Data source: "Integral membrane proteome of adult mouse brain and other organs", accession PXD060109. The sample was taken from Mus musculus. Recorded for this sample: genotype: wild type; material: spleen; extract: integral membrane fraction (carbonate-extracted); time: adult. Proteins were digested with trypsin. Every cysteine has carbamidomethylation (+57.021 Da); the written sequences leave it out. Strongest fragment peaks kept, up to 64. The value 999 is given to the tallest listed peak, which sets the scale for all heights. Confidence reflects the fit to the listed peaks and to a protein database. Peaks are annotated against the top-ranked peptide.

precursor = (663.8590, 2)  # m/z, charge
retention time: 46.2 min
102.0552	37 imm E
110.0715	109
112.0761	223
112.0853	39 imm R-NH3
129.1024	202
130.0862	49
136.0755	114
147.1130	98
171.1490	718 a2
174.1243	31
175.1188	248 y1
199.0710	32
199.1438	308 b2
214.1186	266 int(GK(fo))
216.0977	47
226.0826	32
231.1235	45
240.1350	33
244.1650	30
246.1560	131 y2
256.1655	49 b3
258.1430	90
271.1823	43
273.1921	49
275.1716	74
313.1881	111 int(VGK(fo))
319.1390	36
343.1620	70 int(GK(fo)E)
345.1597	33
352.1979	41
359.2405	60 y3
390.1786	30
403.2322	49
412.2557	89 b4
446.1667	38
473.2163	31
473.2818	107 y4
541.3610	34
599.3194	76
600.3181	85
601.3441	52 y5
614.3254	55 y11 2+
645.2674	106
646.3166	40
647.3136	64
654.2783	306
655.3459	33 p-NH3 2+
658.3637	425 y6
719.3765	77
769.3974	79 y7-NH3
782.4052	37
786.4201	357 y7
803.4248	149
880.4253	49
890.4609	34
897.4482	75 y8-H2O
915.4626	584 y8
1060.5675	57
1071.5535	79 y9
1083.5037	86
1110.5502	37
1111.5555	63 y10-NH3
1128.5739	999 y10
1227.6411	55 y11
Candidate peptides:
- VVGK(fo)EQGQNLAR, probability 0.90
PTMs: formylation on K4; Chemical formula: C55H95N19O19; Calculated monoisotopic mass: 1325.7052 Da; Error: -1.3 ppm; Explained intensity: 65%; Bond coverage: 11 of 11; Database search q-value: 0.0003; Order not fixed by the main ion series: none